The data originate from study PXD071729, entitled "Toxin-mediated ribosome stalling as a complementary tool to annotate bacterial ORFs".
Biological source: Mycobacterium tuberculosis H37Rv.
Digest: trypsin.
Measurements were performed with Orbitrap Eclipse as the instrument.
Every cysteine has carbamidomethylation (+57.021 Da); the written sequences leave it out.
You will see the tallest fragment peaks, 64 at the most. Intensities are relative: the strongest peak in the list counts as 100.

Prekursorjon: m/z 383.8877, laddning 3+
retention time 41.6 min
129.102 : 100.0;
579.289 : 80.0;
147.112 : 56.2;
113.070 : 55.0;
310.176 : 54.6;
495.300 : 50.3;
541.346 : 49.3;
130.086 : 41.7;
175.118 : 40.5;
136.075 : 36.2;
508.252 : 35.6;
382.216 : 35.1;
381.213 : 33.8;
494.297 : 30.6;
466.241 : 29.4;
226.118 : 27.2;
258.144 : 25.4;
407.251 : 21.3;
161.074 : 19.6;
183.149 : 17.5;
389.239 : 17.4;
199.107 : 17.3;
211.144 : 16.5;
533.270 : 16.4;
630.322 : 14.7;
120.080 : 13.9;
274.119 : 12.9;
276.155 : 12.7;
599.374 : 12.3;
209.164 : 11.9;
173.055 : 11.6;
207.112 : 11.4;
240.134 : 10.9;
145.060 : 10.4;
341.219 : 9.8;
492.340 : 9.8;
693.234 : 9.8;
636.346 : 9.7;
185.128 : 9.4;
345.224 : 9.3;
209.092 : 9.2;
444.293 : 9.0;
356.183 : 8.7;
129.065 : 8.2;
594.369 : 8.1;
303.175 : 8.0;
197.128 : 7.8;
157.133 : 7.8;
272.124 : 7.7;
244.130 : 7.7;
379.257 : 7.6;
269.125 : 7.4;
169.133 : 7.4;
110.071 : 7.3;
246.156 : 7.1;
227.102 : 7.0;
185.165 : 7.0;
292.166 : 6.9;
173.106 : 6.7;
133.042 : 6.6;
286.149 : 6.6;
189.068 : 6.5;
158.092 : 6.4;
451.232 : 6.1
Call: RLHLPSEAAR
Reliability: 90%
Lower-ranked matches: none close
Mods: none | Molecular formula: C49H84N18O14 | Mass error: -0.1 ppm | Intensity explained: 12% | Bond coverage: 5 of 9 | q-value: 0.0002 | From protein: Phenylalanine--tRNA ligase beta subunit (pheT, P9WFU1) | Residues: 359-368 | Species: Mycobacterium tuberculosis | Stretches of unproven order: R1-H3, S6-A8
Ion assignments:
110.071 immonium H
158.092 y1-NH3
175.118 y1
246.156 y2
379.257 a3
389.239 b3-H2O
407.251 b3
533.270 y5
599.374 b5-H2O
630.322 y6